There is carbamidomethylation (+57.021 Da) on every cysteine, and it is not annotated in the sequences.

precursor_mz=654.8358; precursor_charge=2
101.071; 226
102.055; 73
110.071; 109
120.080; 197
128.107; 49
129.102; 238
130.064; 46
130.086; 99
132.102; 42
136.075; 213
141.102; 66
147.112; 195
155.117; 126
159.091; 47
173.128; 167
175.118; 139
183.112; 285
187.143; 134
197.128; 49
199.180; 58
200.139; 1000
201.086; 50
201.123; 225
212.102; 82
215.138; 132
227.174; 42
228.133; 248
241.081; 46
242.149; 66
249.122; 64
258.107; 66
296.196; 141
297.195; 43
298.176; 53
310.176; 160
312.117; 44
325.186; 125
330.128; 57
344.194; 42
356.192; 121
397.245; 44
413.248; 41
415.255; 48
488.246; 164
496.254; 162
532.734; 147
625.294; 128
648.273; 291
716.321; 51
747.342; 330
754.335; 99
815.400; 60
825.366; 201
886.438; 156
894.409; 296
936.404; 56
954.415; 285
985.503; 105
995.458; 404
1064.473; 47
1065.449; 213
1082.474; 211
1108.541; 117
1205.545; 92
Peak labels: 175.12 is y1; 488.25 is y4; 648.27 is y5; 747.34 is y6; 894.41 is y7; 995.46 is y8; 1108.54 is y9; 201.12 is b2; 415.26 is b4; 183.11 is b2-H2O; 296.20 is b3-H2O; 397.25 is b4-H2O; 173.13 is a2; 102.06 is imm E; 120.08 is imm F
Ranking:
1. VTITFVCPSER 99%
Modified residues: only the fixed ones
Precursor error: +2.0 ppm
Share of listed intensity explained: 32%
From protein: Cation-independent mannose-6-phosphate receptor (IGF2R, P11717)
Location: 282-292
Organism: Homo sapiens
Precursor neutral mass: 1307.657 Da
Termini: one end was not made by the enzyme
Order taken from the database: V1-T2, P8-E10

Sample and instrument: organism=Homo sapiens. Conditions of this sample: material: cells; treatment: bait: FLAG-S-USP46; extract: tandem affinity purification (anti-FLAG then S-protein). The protease here was trypsin. Spectra were recorded on Q Exactive using HCD fragmentation.